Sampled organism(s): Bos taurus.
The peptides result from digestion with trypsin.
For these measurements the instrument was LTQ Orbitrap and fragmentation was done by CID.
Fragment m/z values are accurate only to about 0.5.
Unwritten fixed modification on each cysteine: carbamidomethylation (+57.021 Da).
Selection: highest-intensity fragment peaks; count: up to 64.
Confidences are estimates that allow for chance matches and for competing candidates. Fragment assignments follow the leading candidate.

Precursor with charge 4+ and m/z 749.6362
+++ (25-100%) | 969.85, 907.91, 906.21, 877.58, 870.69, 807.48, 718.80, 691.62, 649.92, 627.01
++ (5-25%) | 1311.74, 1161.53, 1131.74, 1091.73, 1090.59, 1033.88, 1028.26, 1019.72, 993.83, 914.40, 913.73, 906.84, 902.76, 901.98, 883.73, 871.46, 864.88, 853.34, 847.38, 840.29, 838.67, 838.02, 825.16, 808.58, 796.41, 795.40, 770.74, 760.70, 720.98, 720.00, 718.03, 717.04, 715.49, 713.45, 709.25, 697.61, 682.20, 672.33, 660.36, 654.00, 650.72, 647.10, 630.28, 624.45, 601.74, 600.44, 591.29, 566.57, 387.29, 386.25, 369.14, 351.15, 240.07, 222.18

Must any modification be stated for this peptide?
None to report.

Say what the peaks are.
- b3-H2O, 369.14
- y5, 591.29
- y12^2+, 649.92
- y20^3+, 718.80
- y14^2+, 770.74
- y22^3+, 795.40
- y7, 807.48
- y7 iso1, 808.58
- y24^3+, 870.69
- y25^3+, 913.73
- y18^2+, 969.85
- y9, 1019.72
- y19^2+, 1033.88
- y10, 1090.59
- y11, 1161.53

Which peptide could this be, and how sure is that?
EKEPETESKPGEDLKHAALVSELETTK 0.99

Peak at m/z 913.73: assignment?
At m/z 913.73 the ion is y25^3+, which denotes the last 25 residues (EPETESKPGEDLKHAALVSELETTK), charge 3+.